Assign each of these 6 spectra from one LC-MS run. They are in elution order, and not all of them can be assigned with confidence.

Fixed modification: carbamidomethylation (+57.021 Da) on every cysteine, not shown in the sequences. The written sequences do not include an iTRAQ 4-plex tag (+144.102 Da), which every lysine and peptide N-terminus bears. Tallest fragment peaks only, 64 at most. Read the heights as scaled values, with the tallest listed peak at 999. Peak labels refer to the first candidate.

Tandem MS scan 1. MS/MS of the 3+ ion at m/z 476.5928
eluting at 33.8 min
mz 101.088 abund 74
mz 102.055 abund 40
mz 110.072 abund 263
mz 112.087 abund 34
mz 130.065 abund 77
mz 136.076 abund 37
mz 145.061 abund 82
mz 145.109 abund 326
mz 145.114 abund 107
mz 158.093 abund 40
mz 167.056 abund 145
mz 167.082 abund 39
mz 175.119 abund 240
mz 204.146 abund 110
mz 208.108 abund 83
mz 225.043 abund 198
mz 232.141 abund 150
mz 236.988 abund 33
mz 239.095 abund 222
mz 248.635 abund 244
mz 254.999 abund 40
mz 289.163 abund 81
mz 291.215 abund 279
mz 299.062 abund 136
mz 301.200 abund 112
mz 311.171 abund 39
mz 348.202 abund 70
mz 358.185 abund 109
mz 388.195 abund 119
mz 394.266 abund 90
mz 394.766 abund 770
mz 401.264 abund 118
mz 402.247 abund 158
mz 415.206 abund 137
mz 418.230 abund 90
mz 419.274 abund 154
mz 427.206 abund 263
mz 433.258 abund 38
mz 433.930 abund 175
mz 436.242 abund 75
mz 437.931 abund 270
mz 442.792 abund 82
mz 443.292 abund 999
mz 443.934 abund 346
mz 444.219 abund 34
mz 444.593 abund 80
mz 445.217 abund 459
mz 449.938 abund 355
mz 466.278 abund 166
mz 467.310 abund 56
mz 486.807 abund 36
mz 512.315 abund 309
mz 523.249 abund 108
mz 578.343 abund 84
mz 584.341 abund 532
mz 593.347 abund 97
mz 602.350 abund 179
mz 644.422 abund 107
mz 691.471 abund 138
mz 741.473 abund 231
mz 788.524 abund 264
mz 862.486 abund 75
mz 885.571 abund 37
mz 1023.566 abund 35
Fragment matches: 291.215 -> y1+ +K; 419.274 -> y2+ +Q; 691.471 -> y3+ +K; 788.524 -> y4+ +P; 394.766 -> y4++; 885.571 -> y5+ +P; 443.292 -> y5++; 486.807 -> y6++ +S; 232.141 -> b1+ +S; 289.163 -> b2+ +G; 401.264 -> y2-H2O+; 402.247 -> y2-NH3+; 358.185 -> b3-H3PO4+; 445.217 -> b4-H3PO4+; 204.146 -> a1+; 443.934 -> precursor-H3PO4+++; 467.310 -> internal PPK; 145.109 -> intact tag
Candidate: SGS[Phospho]SPPKQK (probable, 85%) or SGSS[Phospho]PPKQK (unlikely, 15%)
Too few site-determining ions to place the modification firmly.
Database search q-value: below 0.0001 | Residues whose order the peaks leave open: none

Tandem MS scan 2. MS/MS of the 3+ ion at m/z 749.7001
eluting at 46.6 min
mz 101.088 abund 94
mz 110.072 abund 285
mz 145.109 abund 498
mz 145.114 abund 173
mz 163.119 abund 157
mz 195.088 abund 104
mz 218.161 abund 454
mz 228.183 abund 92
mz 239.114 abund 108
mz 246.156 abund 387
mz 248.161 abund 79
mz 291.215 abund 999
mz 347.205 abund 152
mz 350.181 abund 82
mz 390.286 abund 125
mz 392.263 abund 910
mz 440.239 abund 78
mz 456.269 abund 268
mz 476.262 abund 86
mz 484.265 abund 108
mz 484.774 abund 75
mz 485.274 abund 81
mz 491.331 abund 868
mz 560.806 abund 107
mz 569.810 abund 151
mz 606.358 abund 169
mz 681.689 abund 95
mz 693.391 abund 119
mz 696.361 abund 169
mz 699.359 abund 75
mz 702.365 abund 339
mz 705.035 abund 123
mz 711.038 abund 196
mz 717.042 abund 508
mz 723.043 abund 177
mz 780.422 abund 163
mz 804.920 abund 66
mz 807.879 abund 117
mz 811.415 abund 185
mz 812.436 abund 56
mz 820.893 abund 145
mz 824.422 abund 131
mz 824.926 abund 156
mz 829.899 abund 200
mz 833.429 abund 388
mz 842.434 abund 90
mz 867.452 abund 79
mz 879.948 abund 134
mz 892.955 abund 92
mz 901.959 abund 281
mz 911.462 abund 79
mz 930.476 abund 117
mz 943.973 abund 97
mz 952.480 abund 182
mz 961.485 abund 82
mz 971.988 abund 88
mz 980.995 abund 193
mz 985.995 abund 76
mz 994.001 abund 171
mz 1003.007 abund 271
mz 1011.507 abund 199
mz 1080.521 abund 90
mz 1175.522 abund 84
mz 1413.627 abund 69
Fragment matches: 291.215 -> y1+ +K; 392.263 -> y2+ +T; 491.331 -> y3+ +V; 606.358 -> y4+ +D; 693.391 -> y5+ +S; 780.422 -> y6+ +S; 867.452 -> y7+ +S; 1011.507 -> y9+ +GS; 246.156 -> b1+ +T; 347.205 -> b2+ +T; 484.265 -> b3+ +H; 699.359 -> b6+ +GSA; 350.181 -> b6++; 812.436 -> b7+ +L; 484.774 -> b8++ +R; 1080.521 -> y10-H3PO4+; 804.920 -> y15-H3PO4++; 833.429 -> y16-H3PO4++; 901.959 -> y17-H3PO4++; 952.480 -> y18-H3PO4++; 476.262 -> b8-NH3++; 569.810 -> b10-H3PO4++; 829.899 -> b16-H3PO4++; 218.161 -> a1+; 456.269 -> a3+; 717.042 -> precursor-H3PO4+++; 195.088 -> internal HG; 239.114 -> internal TH; 110.072 -> immonium H; 145.109 -> intact tag; 485.274 -> b8++ isotope
Candidate: TTHGSALRTS[Phospho]GSSSSDVTK (probable, 90%) or TTHGSALRT[Phospho]SGSSSSDVTK (unlikely, 5%)
Too few site-determining ions to place the modification firmly.
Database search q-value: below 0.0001 | Residues whose order the peaks leave open: G4-A6, T9-S10, G11-S12

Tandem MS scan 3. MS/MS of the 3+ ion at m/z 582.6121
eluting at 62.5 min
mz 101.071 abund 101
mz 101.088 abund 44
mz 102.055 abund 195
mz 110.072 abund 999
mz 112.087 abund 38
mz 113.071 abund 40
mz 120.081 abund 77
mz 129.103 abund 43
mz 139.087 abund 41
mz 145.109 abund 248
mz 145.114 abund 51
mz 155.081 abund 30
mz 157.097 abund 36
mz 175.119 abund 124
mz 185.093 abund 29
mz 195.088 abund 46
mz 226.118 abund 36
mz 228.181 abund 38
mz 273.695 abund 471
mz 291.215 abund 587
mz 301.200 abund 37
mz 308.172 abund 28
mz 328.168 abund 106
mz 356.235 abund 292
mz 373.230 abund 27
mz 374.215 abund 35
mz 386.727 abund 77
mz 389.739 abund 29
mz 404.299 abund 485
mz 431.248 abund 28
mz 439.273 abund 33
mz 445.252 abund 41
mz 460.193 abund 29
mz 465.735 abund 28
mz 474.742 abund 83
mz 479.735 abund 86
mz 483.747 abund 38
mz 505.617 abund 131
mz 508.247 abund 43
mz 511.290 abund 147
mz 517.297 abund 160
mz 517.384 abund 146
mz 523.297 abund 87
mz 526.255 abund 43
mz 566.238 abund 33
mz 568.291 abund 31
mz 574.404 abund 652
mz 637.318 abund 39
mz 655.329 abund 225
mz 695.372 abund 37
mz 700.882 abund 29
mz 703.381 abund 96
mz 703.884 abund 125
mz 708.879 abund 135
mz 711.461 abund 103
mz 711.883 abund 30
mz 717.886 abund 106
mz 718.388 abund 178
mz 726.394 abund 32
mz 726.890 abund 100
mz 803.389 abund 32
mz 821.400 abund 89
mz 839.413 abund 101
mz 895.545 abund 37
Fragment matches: 291.215 -> y1+ +K; 404.299 -> y2+ +L; 517.384 -> y3+ +L; 574.404 -> y4+ +G; 711.461 -> y5+ +H; 356.235 -> y5++; 895.545 -> y7+ +PS; 439.273 -> y7-H2O++; 566.238 -> b9-H3PO4++; 157.097 -> internal PS-CO; 185.093 -> internal PS; 195.088 -> internal HG; 308.172 -> internal HGL; 102.055 -> immonium E; 110.072 -> immonium H; 112.087 -> immonium R-NH3; 145.109 -> intact tag
Candidate: S[Phospho]RESS[Phospho]PSHGLLK (unlikely, 25%) or SRES[Phospho]S[Phospho]PSHGLLK (unlikely, 20%) or S[Phospho]RES[Phospho]SPSHGLLK (unlikely, 20%) or S[Phospho]RESSPS[Phospho]HGLLK (unlikely, 10%) or other (unlikely, 25%)
Too few site-determining ions to place the modification firmly.

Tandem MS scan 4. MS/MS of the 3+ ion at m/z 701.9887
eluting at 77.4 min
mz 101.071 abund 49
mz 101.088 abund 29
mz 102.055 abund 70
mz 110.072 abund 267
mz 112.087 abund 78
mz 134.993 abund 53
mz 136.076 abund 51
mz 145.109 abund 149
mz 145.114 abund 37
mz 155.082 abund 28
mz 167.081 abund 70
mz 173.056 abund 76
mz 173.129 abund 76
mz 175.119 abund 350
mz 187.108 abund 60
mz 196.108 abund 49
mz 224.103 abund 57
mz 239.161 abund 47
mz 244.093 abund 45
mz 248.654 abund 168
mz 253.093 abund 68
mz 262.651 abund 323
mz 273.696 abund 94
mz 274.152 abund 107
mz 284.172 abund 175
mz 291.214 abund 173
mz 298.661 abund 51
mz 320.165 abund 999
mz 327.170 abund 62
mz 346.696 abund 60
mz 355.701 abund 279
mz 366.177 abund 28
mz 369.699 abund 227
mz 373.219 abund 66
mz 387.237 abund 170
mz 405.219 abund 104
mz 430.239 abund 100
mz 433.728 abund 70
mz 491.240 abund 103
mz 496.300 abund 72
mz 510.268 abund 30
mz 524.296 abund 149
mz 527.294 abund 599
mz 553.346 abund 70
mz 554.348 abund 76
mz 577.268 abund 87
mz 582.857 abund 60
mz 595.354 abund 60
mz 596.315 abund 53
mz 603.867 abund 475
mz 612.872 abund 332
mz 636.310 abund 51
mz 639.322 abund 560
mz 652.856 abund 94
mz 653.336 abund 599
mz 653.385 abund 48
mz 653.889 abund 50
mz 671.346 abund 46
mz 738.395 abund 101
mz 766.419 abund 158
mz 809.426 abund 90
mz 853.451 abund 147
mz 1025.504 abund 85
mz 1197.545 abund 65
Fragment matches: 175.119 -> y1+ +R; 373.219 -> y3+ +PT; 430.239 -> y4+ +G; 527.294 -> y5+ +P; 274.152 -> b1+ +E; 387.237 -> b2+ +I; 524.296 -> b3+ +H; 262.651 -> b3++; 639.322 -> b4+ +D; 320.165 -> b4++; 738.395 -> b5+ +V; 369.699 -> b5++; 809.426 -> b6+ +A; 405.219 -> b6++; 433.728 -> b7++ +G; 491.240 -> b8++ +D; 577.268 -> b10++ +GD; 510.268 -> y5-NH3+; 596.315 -> y6-H3PO4+; 298.661 -> y6-H3PO4++; 653.336 -> y7-H3PO4+; 327.170 -> y7-H3PO4++; 766.419 -> y8-H3PO4+; 853.451 -> y9-H3PO4+; 1025.504 -> y11-H3PO4+; 1197.545 -> y13-H3PO4+; 496.300 -> a3+; 155.082 -> internal PG; 173.056 -> internal GD; 244.093 -> internal AGD; 253.093 -> internal HD; 366.177 -> internal IHD; 102.055 -> immonium E; 110.072 -> immonium H; 112.087 -> immonium R-NH3; 145.109 -> intact tag
Candidate: EIHDVAGDGDSLGS[Phospho]PGPTR (confident, 99%)
Residues whose order the peaks leave open: G9-D10, S11-S14, P17-T18

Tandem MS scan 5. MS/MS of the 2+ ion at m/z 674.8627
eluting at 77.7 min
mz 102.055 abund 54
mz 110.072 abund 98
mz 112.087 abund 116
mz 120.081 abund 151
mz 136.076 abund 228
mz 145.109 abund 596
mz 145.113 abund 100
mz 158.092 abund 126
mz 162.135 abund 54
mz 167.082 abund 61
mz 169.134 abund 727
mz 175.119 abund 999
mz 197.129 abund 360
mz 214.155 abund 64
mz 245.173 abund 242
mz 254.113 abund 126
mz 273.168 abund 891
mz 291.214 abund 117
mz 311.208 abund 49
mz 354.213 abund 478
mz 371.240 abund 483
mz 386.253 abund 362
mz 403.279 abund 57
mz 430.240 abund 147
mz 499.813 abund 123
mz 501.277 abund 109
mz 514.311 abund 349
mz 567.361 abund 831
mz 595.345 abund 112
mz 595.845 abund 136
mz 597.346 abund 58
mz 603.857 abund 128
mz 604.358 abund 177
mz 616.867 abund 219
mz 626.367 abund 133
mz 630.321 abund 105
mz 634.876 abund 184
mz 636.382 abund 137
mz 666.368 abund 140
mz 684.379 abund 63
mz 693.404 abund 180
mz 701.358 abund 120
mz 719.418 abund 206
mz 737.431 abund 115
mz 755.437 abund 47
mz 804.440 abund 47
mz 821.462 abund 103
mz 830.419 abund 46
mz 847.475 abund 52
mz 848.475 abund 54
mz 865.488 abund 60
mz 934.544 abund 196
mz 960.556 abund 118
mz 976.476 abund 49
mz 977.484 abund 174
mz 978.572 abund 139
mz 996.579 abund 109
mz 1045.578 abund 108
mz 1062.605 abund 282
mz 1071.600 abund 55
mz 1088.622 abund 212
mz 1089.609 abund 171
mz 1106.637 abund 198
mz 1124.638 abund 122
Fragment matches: 175.119 -> y1+ +R; 371.240 -> y3+ +PV; 567.361 -> y5+ +PV; 273.168 -> b1+ +Q; 386.253 -> b2+ +I; 514.311 -> b3+ +Q; 158.092 -> y1-NH3+; 354.213 -> y3-NH3+; 636.382 -> y6-H3PO4+; 737.431 -> y7-H3PO4+; 865.488 -> y8-H3PO4+; 978.572 -> y9-H3PO4+; 597.346 -> b4-H2O+; 684.379 -> b5-H3PO4+; 245.173 -> a1+; 169.134 -> internal PV-CO; 197.129 -> internal PV; 112.087 -> immonium R-NH3; 145.109 -> intact tag
Candidate: QIQTS[Phospho]PVPVR (probable, 95%)
Residues whose order the peaks leave open: T4-S5, P6-V7, P8-V9

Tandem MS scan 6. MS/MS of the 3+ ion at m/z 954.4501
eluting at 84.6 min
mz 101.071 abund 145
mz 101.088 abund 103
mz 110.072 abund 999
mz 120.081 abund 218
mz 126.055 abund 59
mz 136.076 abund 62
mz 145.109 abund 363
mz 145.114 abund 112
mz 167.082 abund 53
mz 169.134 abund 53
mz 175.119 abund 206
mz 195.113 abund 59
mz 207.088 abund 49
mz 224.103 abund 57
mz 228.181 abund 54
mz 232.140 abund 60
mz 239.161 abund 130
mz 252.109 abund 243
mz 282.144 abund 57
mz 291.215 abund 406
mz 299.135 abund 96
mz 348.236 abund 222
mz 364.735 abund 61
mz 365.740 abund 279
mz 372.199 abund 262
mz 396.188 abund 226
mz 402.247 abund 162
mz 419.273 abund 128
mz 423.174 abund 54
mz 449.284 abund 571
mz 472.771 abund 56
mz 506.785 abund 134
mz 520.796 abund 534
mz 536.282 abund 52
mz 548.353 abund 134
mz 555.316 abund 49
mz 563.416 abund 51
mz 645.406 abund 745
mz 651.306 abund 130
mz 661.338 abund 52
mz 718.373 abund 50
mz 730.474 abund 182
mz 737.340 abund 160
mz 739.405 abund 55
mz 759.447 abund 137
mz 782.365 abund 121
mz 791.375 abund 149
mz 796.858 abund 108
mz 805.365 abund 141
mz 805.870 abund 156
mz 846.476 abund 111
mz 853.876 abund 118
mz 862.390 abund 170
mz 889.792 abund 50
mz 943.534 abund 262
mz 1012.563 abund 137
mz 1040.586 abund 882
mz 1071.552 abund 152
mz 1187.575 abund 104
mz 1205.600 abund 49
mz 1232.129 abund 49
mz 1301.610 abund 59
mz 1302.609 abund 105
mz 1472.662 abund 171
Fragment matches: 291.215 -> y1+ +K; 348.236 -> y2+ +G; 449.284 -> y3+ +T; 548.353 -> y4+ +V; 645.406 -> y5+ +P; 759.447 -> y6+ +N; 846.476 -> y7+ +S; 943.534 -> y8+ +P; 1040.586 -> y9+ +P; 520.796 -> y9++; 1301.610 -> y23++; 661.338 -> b5+; 1071.552 -> b9-H3PO4+; 536.282 -> b9-H3PO4++; 651.306 -> b11-H3PO4++; 1472.662 -> b13-H3PO4+; 805.365 -> b14-H3PO4++; 862.390 -> b15-H3PO4++; 232.140 -> a1+; 195.113 -> internal PP; 252.109 -> internal NH; 282.144 -> internal PPS; 299.135 -> internal PSN; 396.188 -> internal NPPS; 423.174 -> internal GNHN; 110.072 -> immonium H; 145.109 -> intact tag; 805.870 -> b14-H3PO4++ isotope
Candidate: DGSTRLS[Phospho]LDDDGNHNPPSNPVTGK (probable, 85%) or DGS[Phospho]TRLSLDDDGNHNPPSNPVTGK (unlikely, 5%) or DGST[Phospho]RLSLDDDGNHNPPSNPVTGK (unlikely, 5%)
Too few site-determining ions to place the modification firmly.
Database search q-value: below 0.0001 | Residues whose order the peaks leave open: G2-R5, L6-N15

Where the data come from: Origin (species): Mus musculus. Recorded for this sample: material: primary astrocytes; extract: singly phosphorylated peptides; fraction: 2. The digestion used trypsin. The instrument was Q Exactive.